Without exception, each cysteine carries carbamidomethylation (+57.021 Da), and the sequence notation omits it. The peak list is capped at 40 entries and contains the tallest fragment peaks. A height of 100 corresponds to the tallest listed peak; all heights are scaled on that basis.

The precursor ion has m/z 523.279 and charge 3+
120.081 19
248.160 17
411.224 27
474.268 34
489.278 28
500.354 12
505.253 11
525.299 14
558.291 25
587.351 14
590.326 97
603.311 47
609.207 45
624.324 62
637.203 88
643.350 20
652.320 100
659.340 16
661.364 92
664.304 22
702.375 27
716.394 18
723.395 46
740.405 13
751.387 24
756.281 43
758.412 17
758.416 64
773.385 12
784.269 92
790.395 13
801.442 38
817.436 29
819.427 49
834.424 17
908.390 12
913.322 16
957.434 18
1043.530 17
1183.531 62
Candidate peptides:
#1 SRGFGFVTLEANAAK [90%]
Formula: C70H110N20O21
Calculated mass: 1566.8154 Da
From protein: RRM domain-containing protein (CHLRE_09g392350v5, A0A2K3DDE6)
Protein positions: 43-57
Fragment ions:
* 652.320 = b6
* 624.324 = a6
* 603.311 = y6
* 723.395 = a7
* 474.268 = y5
* 817.436 = y8
* 751.387 = b7
* 120.081 = F immonium
* 716.394 = y7
* 834.424 = b8-H2O
* 505.253 = b5

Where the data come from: Species of origin: Chlamydomonas reinhardtii. Sample conditions: material: cells, membrane-enriched pellet; treatment: control (UV-B blocked); time: 16 h; medium: High Salt Medium. Digestion: trypsin. Tandem mass spectra were obtained on Q Exactive HF.